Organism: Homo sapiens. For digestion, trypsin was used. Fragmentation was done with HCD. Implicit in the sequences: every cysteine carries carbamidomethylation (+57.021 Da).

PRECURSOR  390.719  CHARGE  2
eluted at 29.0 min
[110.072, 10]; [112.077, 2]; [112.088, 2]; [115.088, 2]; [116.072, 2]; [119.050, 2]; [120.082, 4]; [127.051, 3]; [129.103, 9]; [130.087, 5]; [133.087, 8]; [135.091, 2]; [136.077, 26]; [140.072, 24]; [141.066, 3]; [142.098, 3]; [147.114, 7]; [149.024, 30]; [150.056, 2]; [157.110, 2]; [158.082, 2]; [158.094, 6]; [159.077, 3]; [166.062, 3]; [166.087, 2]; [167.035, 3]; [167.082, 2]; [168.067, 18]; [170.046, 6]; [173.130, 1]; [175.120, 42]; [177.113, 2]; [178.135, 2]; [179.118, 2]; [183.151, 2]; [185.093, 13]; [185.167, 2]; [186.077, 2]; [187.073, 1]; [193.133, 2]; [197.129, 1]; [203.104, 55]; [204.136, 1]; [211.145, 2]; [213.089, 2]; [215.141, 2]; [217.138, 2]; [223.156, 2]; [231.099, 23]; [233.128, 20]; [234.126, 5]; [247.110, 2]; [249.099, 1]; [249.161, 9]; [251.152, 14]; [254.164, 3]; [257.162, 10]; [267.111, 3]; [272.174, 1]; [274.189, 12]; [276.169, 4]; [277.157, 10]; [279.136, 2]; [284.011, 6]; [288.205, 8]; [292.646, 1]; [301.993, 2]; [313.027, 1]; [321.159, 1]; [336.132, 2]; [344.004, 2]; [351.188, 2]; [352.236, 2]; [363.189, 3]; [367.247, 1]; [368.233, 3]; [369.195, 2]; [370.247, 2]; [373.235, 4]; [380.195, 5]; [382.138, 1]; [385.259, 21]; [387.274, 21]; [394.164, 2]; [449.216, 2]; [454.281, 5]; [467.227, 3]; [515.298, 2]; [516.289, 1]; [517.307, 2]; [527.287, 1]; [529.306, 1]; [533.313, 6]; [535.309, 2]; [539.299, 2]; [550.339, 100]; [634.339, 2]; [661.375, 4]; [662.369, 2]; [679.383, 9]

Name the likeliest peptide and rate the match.
TEYLVR
Assignment confidence: very strong

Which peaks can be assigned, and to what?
{"y4": 550.339, "a2": 203.104, "y1": 175.120, "immonium Y": 136.077, "b2": 231.099, "y3": 387.274, "y2": 274.189, "y2-NH3": 257.162, "int. YL": 277.157, "y5": 679.383, "int. YL-CO": 249.161, "y4-NH3": 533.313, "y1-NH3": 158.094, "y5-H2O": 661.375, "b2-H2O": 213.089, "immonium R-NH3": 112.088, "y3-NH3": 370.247, "y1-H2O": 157.110, "b3": 394.164}

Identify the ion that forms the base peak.
Identity of m/z 550.339: y4 - the last 4 residues (YLVR), charge 1+.

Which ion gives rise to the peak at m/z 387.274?
At m/z 387.274: y3, corresponding to the last 3 residues (LVR), charge 1+.

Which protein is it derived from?
Chromodomain Y-like protein (CDYL, Q9Y232), residues 77 to 82; number of other genes with the same peptide: 1.

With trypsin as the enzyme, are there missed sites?
None present.